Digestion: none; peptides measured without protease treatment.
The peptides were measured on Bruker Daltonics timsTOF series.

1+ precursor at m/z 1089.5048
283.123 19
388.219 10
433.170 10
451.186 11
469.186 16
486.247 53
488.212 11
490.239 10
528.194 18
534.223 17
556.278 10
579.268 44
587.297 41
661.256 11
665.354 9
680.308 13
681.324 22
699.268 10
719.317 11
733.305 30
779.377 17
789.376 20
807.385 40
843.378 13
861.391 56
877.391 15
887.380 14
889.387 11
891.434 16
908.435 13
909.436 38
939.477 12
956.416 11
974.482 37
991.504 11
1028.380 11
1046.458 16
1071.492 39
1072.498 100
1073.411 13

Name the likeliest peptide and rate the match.
DIKETGYTY (confidence 0.99)

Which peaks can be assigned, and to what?
283.123: y2 +TY
733.305: y6
861.391: y7 +K
974.482: y8 +I
486.247: b4
587.297: b5 +T
807.385: b7 +GY
908.435: b8 +T
843.378: y7-H2O
789.376: b7-H2O
891.434: b8-NH3
779.377: a7
1071.492: parent-H2O
1072.498: parent-NH3
451.186: internal ETGY

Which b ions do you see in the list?
b4, b5, b7 and b8.